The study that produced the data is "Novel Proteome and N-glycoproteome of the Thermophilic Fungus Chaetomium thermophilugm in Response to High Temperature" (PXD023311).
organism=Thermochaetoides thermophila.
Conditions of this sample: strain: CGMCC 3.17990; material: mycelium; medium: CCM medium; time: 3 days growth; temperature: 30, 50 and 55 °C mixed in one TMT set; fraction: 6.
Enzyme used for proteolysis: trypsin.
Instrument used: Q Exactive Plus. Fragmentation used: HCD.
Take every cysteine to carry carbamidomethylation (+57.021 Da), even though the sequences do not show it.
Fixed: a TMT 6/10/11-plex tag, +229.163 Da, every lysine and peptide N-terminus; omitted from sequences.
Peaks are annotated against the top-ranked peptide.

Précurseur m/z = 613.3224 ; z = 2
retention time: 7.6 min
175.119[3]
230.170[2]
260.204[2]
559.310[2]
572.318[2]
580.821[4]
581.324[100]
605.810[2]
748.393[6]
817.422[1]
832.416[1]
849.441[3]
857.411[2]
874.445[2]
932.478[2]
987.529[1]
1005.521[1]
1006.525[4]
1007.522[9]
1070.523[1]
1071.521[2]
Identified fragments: 175.12 y1, 230.17 cleaved tag, 581.32 parent-64^2, 748.39 y7, 817.42 b6-64, 832.42 y8-17, 849.44 y8, 874.45 b7-64, 987.53 b8-64
Call: M[Oxidation]TSTSQGLR, very likely
Molecular formula: C46[13C]4H89N14[15N]O18S
Mass error: -2.7 ppm
Bond coverage: 3 of 8
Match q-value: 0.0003
Protein: Secreted protein (CTHT_0071970, G0SFS7)
Residues: 72-80
Precursor neutral mass: 1224.630 Da
Residues whose order the peaks leave open: S3-L8